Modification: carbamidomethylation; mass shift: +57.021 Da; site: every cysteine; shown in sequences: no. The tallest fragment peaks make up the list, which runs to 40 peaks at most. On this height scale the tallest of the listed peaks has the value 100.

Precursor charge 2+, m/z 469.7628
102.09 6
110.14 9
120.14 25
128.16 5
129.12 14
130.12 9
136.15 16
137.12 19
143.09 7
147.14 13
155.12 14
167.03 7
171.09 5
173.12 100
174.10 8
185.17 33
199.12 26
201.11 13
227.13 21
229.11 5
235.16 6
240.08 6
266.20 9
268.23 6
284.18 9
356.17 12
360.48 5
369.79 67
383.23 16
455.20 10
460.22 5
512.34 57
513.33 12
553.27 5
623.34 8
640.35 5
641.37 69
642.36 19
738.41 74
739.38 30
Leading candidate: SLPEEVVR[Label:13C(6)15N(4)]
Estimated probability: 0.99
Modifications: a heavy SILAC label on R8
Formula: C34[13C]6H69N7[15N]4O14
Calculated mass: 937.5108 Da
Protein's organism: Homo sapiens
Observed mass: 937.511 Da
Order taken from the database: S1-L2
Peak labels:
102.09 6 unassigned
110.14 9 unassigned
120.14 25 unassigned
128.16 5 unassigned
129.12 14 unassigned
130.12 9 unassigned
136.15 16 unassigned
137.12 19 unassigned
143.09 7 unassigned
147.14 13 unassigned
155.12 14 unassigned
167.03 7 y1-18
171.09 5 unassigned
173.12 100 a2
174.10 8 unassigned
185.17 33 y1
199.12 26 unassigned
201.11 13 b2
227.13 21 unassigned
229.11 5 unassigned
235.16 6 unassigned
240.08 6 unassigned
266.20 9 y2-18
268.23 6 unassigned
284.18 9 y2
356.17 12 unassigned
360.48 5 unassigned
369.79 67 y6^2
383.23 16 y3
455.20 10 unassigned
460.22 5 unassigned
512.34 57 y4
513.33 12 y4 iso1
553.27 5 unassigned
623.34 8 y5-18
640.35 5 unassigned
641.37 69 y5
642.36 19 y5 iso1
738.41 74 y6
739.38 30 y6 iso1

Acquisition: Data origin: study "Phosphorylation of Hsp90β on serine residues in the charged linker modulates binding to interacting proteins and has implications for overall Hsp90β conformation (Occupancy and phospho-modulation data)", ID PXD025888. Organism(s): Homo sapiens. Acquired on Orbitrap Fusion. Fragments were measured at unit resolution, so match them within 0.5 m/z.